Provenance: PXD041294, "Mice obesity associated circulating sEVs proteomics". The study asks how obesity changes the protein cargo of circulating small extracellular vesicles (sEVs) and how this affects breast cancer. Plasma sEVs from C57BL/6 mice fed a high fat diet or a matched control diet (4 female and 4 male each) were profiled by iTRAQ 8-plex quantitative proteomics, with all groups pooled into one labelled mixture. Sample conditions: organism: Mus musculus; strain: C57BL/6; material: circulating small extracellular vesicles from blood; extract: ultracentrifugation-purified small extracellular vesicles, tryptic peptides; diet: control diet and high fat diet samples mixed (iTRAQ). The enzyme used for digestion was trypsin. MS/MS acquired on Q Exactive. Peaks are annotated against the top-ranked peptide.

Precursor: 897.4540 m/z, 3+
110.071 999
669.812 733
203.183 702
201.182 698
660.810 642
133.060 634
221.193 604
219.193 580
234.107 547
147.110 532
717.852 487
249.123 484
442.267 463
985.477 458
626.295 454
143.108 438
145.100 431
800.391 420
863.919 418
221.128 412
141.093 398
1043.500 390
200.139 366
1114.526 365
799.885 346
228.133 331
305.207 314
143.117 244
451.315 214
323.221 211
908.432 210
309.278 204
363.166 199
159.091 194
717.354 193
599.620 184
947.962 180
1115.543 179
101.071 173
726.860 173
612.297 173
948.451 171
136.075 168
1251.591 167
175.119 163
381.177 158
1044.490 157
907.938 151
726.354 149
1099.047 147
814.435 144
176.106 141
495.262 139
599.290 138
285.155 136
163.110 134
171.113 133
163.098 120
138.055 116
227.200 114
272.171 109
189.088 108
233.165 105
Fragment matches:
- 133.060: y1 +N
- 234.107: y2 +T
- 381.177: y3 +F
- 442.267: b1 +[+304.2054]-H
- 814.435: b5
- 1043.500: b7 +ND
- 1114.526: b8 +A
- 1251.591: b9 +H
- 626.295: b9++
- 669.812: b10++ +S
- 726.354: b11++ +I
- 799.885: b12++ +F
- 863.919: b13++ +Q
- 985.477: b16++ +SVG
- 1099.047: b18++ +IN
- 363.166: y3-H2O
- 660.810: b10-H2O++
- 717.354: b11-H2O++
- 717.852: b11-NH3++
- 947.962: b15-H2O++
- 948.451: b15-NH3++
- 143.117: int(LG-CO)
- 171.113: int(LG)
- 200.139: int(IN-CO)
- 221.128: int(FT-CO)
- 228.133: int(IN)
- 249.123: int(FT)
- 285.155: int(GIN)
- 101.071: Imm-Q
- 110.071: Imm-H
- 726.860: b11++ M+1
- 800.391: b12++ M+1
Likeliest peptide: [+304.2054]-HSLGDNDAHSIFQSVGINIFTN 99%
Calculated monoisotopic mass: 2689.3403 Da; Precursor neutral mass: 2689.340 Da; Cleavage: one end was not made by the enzyme; Stretches of unproven order: S2-D5, N6-D7, S14-G16, I17-N18